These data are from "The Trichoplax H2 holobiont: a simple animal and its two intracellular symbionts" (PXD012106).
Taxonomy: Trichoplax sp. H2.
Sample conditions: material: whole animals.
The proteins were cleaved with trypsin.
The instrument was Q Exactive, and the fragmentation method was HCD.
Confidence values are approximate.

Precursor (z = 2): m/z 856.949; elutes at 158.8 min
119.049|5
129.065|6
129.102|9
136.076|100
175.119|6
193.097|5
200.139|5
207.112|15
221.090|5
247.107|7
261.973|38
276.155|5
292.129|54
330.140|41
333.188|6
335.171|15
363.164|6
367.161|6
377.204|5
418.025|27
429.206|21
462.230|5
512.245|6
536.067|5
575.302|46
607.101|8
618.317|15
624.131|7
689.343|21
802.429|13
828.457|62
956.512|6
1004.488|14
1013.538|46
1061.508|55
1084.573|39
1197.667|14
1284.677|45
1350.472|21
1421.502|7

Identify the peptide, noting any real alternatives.
SNQVSIAGQPIGVESAR, probability 99%

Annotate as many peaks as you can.
- y(1), 175.119
- b(3), 330.140
- y(3), 333.188
- b(4), 429.206
- y(4), 462.230
- y(6), 618.317
- y(8), 828.457
- y(9), 956.512
- y(10), 1013.538
- y(11), 1084.573
- y(12), 1197.667
- y(13), 1284.677

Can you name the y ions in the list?
y1, y3, y4, y6, y8, y9, y10, y11, y12 and y13.

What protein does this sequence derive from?
SAM domain-containing protein (TRIADDRAFT_59310, B3S4Q7, Trichoplax adhaerens), residues 87 to 103.

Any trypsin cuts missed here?
The peptide contains none.

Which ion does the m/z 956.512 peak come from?
Peak at m/z 956.512, assigned y(9): the last 9 residues (QPIGVESAR), charge 1+.